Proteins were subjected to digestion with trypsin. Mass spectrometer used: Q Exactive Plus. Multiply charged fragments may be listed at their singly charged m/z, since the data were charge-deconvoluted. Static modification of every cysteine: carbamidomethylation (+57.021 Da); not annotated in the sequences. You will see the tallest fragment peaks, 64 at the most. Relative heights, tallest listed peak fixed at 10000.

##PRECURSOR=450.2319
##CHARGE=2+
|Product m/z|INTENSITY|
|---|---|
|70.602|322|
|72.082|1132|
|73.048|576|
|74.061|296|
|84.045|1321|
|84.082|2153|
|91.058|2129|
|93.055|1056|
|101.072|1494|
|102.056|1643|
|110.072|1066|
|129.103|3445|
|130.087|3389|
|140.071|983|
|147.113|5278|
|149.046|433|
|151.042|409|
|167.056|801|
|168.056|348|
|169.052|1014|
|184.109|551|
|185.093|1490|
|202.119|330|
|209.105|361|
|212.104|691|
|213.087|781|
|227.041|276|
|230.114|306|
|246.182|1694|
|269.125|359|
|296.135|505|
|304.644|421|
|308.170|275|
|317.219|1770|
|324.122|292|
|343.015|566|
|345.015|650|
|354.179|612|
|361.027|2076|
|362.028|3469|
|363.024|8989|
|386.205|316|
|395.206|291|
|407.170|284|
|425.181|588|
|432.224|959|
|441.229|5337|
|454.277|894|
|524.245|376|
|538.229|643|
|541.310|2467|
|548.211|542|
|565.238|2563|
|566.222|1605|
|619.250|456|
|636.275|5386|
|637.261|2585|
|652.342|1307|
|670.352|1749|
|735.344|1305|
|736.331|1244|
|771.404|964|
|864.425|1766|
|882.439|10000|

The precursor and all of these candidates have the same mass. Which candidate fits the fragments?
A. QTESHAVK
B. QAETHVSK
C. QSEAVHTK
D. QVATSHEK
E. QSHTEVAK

QTESHAVK, labeled A. Matched b and y ion counts: 9 for A, 3 for B, 3 for C, 3 for D and 4 for E.

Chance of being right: 0.99
Peak labels: 636.275 [b6-18], 441.229 [precursor-18^2+], 147.113 [y1], 129.103 [y1-18], 130.087 [y1-17], 637.261 [b6-17], 565.238 [b5-18], 541.310 [y5], 84.082 [immonium K-17], 317.219 [y3], 670.352 [y6], 246.182 [y2], 102.056 [immonium E], 566.222 [b5-17], 101.072 [a1], 84.045 [immonium E-18], 652.342 [y6-18], 735.344 [b7-18], 736.331 [b7-17], 72.082 [immonium V], 110.072 [immonium H], 771.404 [y7], 454.277 [y4], 213.087 [b2-17], 212.104 [b2-18], 425.181 [internal ESHA], 296.135 [internal SHA], 209.105 [internal HA], 202.119 [a2], 386.205 [y7^2+], 230.114 [b2], 74.061 [immonium T], 395.206 [internal SHAV], 308.170 [internal HAV]